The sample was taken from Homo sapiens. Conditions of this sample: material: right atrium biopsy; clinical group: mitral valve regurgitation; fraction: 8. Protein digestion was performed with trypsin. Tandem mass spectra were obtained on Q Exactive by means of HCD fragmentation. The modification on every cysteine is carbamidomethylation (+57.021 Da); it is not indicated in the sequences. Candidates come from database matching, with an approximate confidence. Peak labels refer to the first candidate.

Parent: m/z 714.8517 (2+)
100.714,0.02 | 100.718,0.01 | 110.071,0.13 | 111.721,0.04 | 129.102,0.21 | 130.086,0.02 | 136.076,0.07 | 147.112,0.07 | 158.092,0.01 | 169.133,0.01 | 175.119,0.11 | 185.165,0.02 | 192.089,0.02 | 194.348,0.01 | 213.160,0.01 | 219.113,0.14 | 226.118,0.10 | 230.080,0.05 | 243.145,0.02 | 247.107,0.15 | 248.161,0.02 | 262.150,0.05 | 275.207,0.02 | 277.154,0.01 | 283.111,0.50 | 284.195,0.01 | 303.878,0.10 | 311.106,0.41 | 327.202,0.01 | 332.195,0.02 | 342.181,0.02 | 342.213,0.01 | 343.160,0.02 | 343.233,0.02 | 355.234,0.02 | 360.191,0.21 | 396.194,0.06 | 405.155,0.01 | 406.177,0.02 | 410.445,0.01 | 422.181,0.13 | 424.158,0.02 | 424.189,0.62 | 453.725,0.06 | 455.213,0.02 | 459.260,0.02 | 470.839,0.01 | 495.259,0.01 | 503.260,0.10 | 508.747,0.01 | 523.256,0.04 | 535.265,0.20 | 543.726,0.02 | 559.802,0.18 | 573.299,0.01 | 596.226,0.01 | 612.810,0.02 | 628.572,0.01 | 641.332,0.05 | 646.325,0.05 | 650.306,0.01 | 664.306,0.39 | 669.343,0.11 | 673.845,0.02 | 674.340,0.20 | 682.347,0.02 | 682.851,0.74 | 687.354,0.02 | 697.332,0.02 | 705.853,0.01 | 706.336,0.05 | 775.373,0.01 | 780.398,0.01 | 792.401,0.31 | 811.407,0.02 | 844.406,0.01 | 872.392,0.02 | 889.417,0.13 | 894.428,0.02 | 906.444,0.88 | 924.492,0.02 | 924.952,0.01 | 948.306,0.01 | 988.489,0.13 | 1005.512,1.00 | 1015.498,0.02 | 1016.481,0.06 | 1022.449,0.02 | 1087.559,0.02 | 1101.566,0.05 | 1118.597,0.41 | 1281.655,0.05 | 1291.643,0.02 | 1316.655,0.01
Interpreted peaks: 175.119 y1 | 262.150 y2 | 422.181 y3 | 535.265 y4 | 664.306 y5 | 792.401 y6 | 906.444 y7 | 453.725 y7++ | 1005.512 y8 | 503.260 y8++ | 1118.597 y9 | 559.802 y9++ | 1281.655 y10 | 641.332 y10++ | 311.106 b2 | 424.189 b3 | 523.256 b4 | 158.092 y1-NH3 | 405.155 y3-NH3 | 775.373 y6-NH3 | 889.417 y7-NH3 | 988.489 y8-NH3 | 1101.566 y9-NH3 | 247.107 b2-CH4SO | 360.191 b3-CH4SO | 406.177 b3-H2O | 459.260 b4-CH4SO | 573.299 b5-CH4SO | 495.259 b8-H2O++ | 283.111 a2 | 396.194 a3 | 682.851 prec-CH4SO++ | 706.336 prec-NH3++ | 185.165 int(IV-CO) | 213.160 int(IV) | 243.145 int(NK) | 277.154 int(YI) | 327.202 int(IVN) | 342.213 int(VNK) | 136.076 imm Y
Possible peptides: {"M[+15.9949]YIVNKEICSR": "99%"}
Molecular formula: C60H101N17O19S2; Monoisotopic mass: 1427.6901 Da; Explained intensity: 79%; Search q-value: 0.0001; Order not fixed by the main ion series: none